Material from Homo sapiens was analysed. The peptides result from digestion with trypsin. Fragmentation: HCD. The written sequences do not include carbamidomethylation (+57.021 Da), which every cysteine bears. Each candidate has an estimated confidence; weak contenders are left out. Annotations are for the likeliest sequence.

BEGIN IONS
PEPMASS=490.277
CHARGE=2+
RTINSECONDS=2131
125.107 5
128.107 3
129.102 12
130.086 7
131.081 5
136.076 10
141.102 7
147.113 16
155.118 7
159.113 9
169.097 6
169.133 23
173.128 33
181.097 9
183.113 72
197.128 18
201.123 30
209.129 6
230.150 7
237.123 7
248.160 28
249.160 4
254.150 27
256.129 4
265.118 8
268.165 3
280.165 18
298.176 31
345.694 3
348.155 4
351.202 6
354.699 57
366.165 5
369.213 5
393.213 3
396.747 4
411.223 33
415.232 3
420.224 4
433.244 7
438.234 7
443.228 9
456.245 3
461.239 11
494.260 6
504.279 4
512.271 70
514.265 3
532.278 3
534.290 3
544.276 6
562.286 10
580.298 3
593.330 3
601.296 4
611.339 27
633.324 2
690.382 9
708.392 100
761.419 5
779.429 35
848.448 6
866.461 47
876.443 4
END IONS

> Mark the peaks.
147.113 is y1, 248.160 is y2, 411.223 is y3, 512.271 is y4, 611.339 is y5, 708.392 is y6, 354.699 is y6^2, 779.429 is y7, 866.461 is y8, 201.123 is b2, 369.213 is b4, 129.102 is y1-H2O, 130.086 is y1-NH3, 230.150 is y2-H2O, 393.213 is y3-H2O, 494.260 is y4-H2O, 593.330 is y5-H2O, 690.382 is y6-H2O, 345.694 is y6-H2O^2, 761.419 is y7-H2O, 848.448 is y8-H2O, 183.113 is b2-H2O, 254.150 is b3-H2O, 351.202 is b4-H2O, 173.128 is a2, 141.102 is int. AP-CO, 169.097 is int. AP, 169.133 is int. PV-CO, 197.128 is int. PV, 237.123 is int. TY-CO, 256.129 is int. SAP, 265.118 is int. TY, 268.165 is int. APV, 280.165 is int. PVT-H2O, 298.176 is int. PVT, 348.155 is int. TYT-H2O, 366.165 is int. TYT, 461.239 is int. PVTY, 562.286 is int. PVTYT, 136.076 is imm. Y

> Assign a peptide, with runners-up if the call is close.
LSAPVTYTK - secure

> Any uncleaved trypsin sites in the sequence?
No missed sites.

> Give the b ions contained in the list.
b2 and b4.

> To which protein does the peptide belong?
Testisin (PRSS21, Q9Y6M0), residues 143 to 151.

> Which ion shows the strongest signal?
For m/z 708.392, the assignment is y6: the last 6 residues (PVTYTK), charge 1+.